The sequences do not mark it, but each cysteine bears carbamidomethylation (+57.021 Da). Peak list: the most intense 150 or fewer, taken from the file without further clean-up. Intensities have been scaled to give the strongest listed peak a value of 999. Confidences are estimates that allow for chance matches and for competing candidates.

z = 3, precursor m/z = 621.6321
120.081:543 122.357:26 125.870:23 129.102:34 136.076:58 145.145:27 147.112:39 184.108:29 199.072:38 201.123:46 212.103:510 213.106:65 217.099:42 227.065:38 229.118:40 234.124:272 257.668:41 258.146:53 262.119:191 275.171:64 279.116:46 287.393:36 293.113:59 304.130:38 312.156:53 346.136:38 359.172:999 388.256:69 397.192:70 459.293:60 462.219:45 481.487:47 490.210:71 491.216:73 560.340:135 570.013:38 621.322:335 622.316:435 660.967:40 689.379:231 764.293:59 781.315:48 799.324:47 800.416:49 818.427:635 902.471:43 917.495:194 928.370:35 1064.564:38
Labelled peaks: 120.081 -> immonium F; 129.102 -> y1-H2O; 147.112 -> y1; 201.123 -> int(VE-CO); 229.118 -> int(VE); 234.124 -> a2; 258.146 -> y2-NH3; 262.119 -> b2; 275.171 -> y2; 388.256 -> y3; 459.293 -> y4; 560.340 -> y5; 689.379 -> y6; 781.315 -> b7-H2O; 799.324 -> b7; 800.416 -> y7-H2O; 818.427 -> y7; 917.495 -> y8; 1064.564 -> y9
ID: NFSSFSEFVEETALQK (99%)
Modified residues: none | Formula: C84H123N19O29 | Calculated monoisotopic mass: 1861.8734 Da | Share of listed intensity explained: 45% | Bonds covered: 10 of 15 | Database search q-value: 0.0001 | Species: Trichoplusia ni | Measured neutral mass: 1861.874 Da

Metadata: The study's record names Spodoptera frugiperda and Trichoplusia ni. Experimental condition: strain: High Five; material: cells; extract: tryptic peptides, high pH reversed-phase prefractionated; method: MaxQuant Andromeda peak list, HCD FTMS. Proteins were proteolysed with trypsin. Charge deconvolution was applied to those fragments whose charge was readable.